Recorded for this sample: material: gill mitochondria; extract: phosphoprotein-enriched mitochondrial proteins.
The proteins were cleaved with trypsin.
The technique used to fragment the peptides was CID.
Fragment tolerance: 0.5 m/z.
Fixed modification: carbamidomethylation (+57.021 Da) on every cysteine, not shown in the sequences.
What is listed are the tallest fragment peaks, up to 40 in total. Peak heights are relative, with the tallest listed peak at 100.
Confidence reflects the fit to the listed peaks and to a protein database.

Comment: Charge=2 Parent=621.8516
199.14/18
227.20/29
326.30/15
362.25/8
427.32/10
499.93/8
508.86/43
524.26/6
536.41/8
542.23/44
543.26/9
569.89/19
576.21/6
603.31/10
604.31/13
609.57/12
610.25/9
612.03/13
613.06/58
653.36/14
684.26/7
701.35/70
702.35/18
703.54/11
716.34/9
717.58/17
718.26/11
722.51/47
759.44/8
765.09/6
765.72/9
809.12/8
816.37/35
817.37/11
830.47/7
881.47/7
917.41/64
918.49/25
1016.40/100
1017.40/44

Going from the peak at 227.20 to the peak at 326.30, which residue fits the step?
A residue mass of 99.07, that of valine (V), matches the observed gap of 99.10.

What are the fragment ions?
362.25,y3
604.31,y5
701.35,y6
816.37,y7
917.41,y8
1016.40,y9
508.86,y9 2+
227.20,b2
326.30,b3
427.32,b4
542.23,b5
881.47,b8
684.26,y6-NH3
499.93,y9-H2O 2+
524.26,b5-H2O
199.14,a2
613.06,precursor-H2O 2+
543.26,b5 M+1
702.35,y6 M+1
817.37,y7 M+1
918.49,y8 M+1
1017.40,y9 M+1

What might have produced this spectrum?
LIVTDPEINTK - almost certain

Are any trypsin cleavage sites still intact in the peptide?
Missed cleavages: none.

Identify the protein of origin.
Nuclear migration protein nudC (A0A8W8JP01), residues 264 to 274; the same sequence is also encoded elsewhere (other genes: 1).